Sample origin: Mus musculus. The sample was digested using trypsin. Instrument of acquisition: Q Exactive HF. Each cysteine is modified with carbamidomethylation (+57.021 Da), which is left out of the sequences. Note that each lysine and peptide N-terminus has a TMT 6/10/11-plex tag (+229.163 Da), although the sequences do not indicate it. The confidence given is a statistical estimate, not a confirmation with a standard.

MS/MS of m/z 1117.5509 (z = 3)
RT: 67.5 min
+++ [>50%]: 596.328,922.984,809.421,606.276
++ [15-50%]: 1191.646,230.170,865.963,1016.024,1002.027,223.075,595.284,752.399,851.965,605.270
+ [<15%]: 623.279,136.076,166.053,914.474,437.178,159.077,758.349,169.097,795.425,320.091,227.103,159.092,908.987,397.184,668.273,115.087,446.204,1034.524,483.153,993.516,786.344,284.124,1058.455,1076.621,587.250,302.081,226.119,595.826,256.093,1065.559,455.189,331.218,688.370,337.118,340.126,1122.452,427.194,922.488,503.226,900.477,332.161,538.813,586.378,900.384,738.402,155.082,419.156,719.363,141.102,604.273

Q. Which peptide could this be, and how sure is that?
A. TCDIKDPSQNINWVVPEGGGGPAYNGM[Oxidation]
Match probability: 0.99
Next best: n/a

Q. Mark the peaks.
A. 136.076 [imm Y], 141.102 [internal PA-CO], 155.082 [internal GP], 159.077 [y2-CH4SO], 159.092 [imm W], 166.053 [y1], 169.097 [internal PA], 223.075 [y2], 226.119 [internal GPA], 227.103 [internal PE], 230.170 [whole tag], 284.124 [internal PEG], 320.091 [y3-NH3], 331.218 [b1], 332.161 [internal PAY], 337.118 [y3], 427.194 [internal PSQN], 446.204 [internal PAYN], 455.189 [internal PEGGGG], 483.153 [y4-NH3], 503.226 [internal PAYNG], 538.813 [b5^2], 586.378 [internal DIK], 596.328 [b6^2], 604.273 [y6-CH4SO], 606.276 [b3], 668.273 [y6], 688.370 [b8^2], 719.363 [b4], 752.399 [b9^2], 809.421 [b10^2], 865.963 [b11^2], 914.474 [b12-NH3^2], 922.984 [b12^2], 1016.024 [b13^2], 1058.455 [y12-CH4SO], 1065.559 [b14^2], 1076.621 [b5], 1122.452 [y12], 1191.646 [b6]

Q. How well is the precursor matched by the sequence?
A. The expected m/z is 1117.5444, making the error +5.8 ppm.

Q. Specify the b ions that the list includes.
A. b1, b3, b4, b5, b6, b8, b9, b10, b11, b12, b13 and b14.

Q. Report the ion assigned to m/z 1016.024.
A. Identity of m/z 1016.024: b13^2 - the first 13 residues (TCDIKDPSQNINW), charge 2+.